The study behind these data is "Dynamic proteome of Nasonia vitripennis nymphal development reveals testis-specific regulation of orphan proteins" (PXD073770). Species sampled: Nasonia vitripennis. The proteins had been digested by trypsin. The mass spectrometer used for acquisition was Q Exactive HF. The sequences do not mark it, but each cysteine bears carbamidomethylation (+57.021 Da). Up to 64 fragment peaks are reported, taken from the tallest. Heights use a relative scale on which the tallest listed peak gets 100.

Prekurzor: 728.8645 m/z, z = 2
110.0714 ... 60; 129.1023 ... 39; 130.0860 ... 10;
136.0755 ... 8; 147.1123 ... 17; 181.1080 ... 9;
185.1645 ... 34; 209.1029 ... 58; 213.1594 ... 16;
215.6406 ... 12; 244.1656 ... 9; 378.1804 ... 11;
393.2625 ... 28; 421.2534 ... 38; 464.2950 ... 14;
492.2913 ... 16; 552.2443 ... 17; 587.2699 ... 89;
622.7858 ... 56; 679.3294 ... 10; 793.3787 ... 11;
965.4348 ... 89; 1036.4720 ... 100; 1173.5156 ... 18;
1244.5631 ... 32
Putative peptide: VIAHAGDLQSSCAK
Confidence: 99%
Mods: only the fixed ones
Formula: C60H101N19O21S
Calculated monoisotopic mass: 1455.7140 Da
Mass error: +0.3 ppm
Intensity explained: 96%
Bonds covered: 9 of 13
Protein match: Pyruvate carboxylase (100115516, A0A7M7TEM9)
Protein positions: 429-442
Organism: Nasonia vitripennis
Residues whose order the peaks leave open: G6-D7, L8-Q9, C12-A13
What each peak is:
110.0714 ... 60 immonium H; 129.1023 ... 39 y1-H2O; 130.0860 ... 10 y1-NH3;
136.0755 ... 8 none; 147.1123 ... 17 y1; 181.1080 ... 9 int(AH-CO);
185.1645 ... 34 a2; 209.1029 ... 58 int(AH); 213.1594 ... 16 b2;
215.6406 ... 12 none; 244.1656 ... 9 none; 378.1804 ... 11 y3;
393.2625 ... 28 a4; 421.2534 ... 38 b4; 464.2950 ... 14 a5;
492.2913 ... 16 b5; 552.2443 ... 17 y5; 587.2699 ... 89 y11++;
622.7858 ... 56 y12++; 679.3294 ... 10 y13++; 793.3787 ... 11 y7;
965.4348 ... 89 y9; 1036.4720 ... 100 y10; 1173.5156 ... 18 y11;
1244.5631 ... 32 y12